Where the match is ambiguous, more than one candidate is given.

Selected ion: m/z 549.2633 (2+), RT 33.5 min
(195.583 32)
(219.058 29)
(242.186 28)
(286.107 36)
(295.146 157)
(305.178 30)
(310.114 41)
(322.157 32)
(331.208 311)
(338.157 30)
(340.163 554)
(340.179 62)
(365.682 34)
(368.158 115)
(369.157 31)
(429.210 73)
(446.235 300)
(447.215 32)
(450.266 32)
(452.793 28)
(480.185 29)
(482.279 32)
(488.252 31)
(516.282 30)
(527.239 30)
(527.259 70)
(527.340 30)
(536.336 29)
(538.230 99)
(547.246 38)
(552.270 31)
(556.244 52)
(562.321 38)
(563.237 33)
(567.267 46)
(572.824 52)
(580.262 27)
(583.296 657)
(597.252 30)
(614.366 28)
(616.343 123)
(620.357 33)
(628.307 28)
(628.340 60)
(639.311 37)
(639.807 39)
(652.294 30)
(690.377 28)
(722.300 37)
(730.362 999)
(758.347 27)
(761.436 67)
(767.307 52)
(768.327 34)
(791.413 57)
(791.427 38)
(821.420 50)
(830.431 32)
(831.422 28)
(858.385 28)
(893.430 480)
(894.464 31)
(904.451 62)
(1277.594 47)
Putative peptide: [Carbamidomethyl]-FYFHDGVR 80%
Precursor neutral mass: 1096.512 Da
Assigned peaks: y_3 at 331.208, y_4 at 446.235, y_5 at 583.296, y_6 at 730.362, y_6^2 at 365.682, y_7 at 893.430, y_7^2 at 447.215, b_2 at 368.158, b_4 at 652.294, b_5 at 767.307, y_4-NH3 at 429.210, a_2 at 340.163, HDG internal at 310.114

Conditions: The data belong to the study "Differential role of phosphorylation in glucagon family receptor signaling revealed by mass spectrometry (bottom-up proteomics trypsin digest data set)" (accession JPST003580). Biological source: Homo sapiens. Sample conditions: strain: FreeStyle 293-F; material: cells; treatment: vehicle (DMSO); time: 10 min. Digestion of the proteins employed trypsin.